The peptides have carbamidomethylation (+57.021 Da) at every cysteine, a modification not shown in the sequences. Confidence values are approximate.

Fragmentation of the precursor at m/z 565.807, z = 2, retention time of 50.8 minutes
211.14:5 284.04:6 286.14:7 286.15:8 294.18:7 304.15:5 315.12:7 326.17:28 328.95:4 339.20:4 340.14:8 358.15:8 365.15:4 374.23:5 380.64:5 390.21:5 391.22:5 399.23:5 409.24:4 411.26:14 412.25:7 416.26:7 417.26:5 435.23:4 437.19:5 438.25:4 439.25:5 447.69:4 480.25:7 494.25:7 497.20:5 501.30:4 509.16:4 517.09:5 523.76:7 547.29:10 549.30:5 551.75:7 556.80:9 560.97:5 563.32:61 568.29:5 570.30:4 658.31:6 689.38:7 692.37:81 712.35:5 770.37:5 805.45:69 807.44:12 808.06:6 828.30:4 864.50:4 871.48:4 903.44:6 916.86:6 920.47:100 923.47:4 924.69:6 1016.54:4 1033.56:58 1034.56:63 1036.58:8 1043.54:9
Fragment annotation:
211.14 → b(2)
286.14 → y(2)-NH3
326.17 → b(3)
399.23 → y(3)-NH3
416.26 → y(3)
439.25 → b(4)
556.80 → parent-H2O²⁺
563.32 → y(4)
568.29 → b(5)
692.37 → y(5)
805.45 → y(6)
903.44 → y(7)-NH3
920.47 → y(7)
1016.54 → y(8)-NH3
1033.56 → y(8)
1034.56 → y(8) iso1
Rank 1: PLDIEFLQR, probability 0.80; else PLDLEFLQR, probability 0.20
The I/L forms fit the peaks equally well.
Observed mass: 1129.599 Da

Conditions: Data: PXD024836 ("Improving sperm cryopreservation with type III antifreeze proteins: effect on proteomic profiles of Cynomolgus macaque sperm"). Recorded for this sample: organism: Macaca fascicularis; material: sperm. Enzyme used for proteolysis: trypsin. Instrument = timsTOF Pro.